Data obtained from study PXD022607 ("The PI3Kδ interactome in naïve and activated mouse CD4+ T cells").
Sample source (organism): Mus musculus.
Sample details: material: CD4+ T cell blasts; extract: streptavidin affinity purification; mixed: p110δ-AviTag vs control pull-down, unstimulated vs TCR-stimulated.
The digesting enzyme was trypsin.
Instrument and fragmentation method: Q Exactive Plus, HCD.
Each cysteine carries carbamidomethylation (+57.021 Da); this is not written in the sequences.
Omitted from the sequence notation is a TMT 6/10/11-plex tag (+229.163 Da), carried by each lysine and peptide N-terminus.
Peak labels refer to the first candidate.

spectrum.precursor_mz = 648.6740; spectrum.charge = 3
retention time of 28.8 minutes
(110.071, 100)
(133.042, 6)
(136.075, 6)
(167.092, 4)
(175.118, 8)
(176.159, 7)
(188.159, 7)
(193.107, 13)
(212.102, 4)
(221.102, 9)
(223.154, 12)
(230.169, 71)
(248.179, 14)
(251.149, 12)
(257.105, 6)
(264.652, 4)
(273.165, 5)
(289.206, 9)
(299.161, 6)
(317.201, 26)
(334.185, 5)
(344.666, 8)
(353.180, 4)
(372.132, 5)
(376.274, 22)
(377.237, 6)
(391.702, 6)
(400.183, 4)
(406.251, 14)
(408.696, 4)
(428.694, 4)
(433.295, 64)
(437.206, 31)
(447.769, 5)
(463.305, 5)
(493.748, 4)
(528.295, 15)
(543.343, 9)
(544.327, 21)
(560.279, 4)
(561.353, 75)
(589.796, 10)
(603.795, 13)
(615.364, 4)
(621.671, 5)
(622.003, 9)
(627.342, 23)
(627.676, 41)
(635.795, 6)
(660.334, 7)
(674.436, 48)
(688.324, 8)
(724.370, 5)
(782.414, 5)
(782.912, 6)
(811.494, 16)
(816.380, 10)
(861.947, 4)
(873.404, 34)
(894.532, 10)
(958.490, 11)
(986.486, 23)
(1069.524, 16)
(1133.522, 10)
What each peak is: 110.071 [imm(H)], 133.042 [imm(C(cam))], 212.102 [int. PN], 223.154 [int. HL-CO], 230.169 [intact tag], 251.149 [int. HL], 289.206 [a1], 317.201 [b1], 372.132 [int. PNC], 376.274 [y1], 406.251 [y5(2+)], 433.295 [y2], 528.295 [b3], 543.343 [y3-H2O], 544.327 [y3-NH3], 561.353 [y3], 627.342 [precursor-CH4SO(3+)], 627.676 [precursor-CH4SO(3+) iso1], 635.795 [b9(2+)], 660.334 [a4], 674.436 [y4], 688.324 [b4], 811.494 [y5], 816.380 [b5], 873.404 [b6], 894.532 [y6-CH4SO], 958.490 [a7], 986.486 [b7], 1069.524 [b8-CH4SO], 1133.522 [b8]
Peptide matches:
- SPNCQGLM[Oxidation]HLQGK 0.99
Calculated mass: 1943.0123 Da; Error: -6.2 ppm; Backbone bonds with an ion: 11 of 12; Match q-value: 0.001; From protein: WD repeat-containing protein 82 (Wdr82, Q8BFQ4); Residues: 138-150; Organism: Mus musculus; Stretches of unproven order: P2-N3